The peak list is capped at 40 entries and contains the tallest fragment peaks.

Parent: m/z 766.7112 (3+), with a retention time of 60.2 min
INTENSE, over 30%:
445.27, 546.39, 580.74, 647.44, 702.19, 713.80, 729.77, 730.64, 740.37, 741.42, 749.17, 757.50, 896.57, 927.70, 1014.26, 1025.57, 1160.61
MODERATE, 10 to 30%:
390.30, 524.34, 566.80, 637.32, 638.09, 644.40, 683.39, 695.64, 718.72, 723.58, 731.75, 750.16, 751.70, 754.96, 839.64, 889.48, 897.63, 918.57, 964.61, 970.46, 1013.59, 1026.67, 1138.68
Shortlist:
  SGKVEHYDMIIEGVGTHPNSK (almost certain, 99%)
Modified residues: none
Monoisotopic mass: 2297.1110 Da
Precursor mass error: +0.3 ppm
Explained intensity: 57%
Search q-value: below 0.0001
Taxon: Staphylococcus aureus
Order not fixed by the main ion series: S1-K3, V4-Y7, D8-M9, T16-H17, P18-K21
Fragment assignments:
| m/z | ion |
|---|---|
| 445.27 | y4 |
| 683.39 | y6 |
| 740.37 | y7 |
| 896.57 | y9 |
| 1025.57 | y10 |
| 1138.68 | y11 |
| 749.17 | y14^2 |
| 1013.59 | y18^2 |
| 524.34 | b9^2 |
| 1160.61 | b10 |
| 580.74 | b10^2 |
| 637.32 | b11^2 |
| 702.19 | b12^2 |
| 730.64 | b13^2 |
| 927.70 | b17^2 |
| 918.57 | b17-H2O^2 |
| 741.42 | y7 13C |
| 897.63 | y9 13C |
| 1026.67 | y10 13C |

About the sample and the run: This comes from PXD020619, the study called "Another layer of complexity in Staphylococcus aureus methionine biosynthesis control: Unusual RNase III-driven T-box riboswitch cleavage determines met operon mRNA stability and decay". Species sampled: Staphylococcus aureus subsp. aureus str. Newman. For digestion, trypsin was used. Acquired with CID fragmentation. Fragment masses are of low resolution, good to about 0.5 m/z.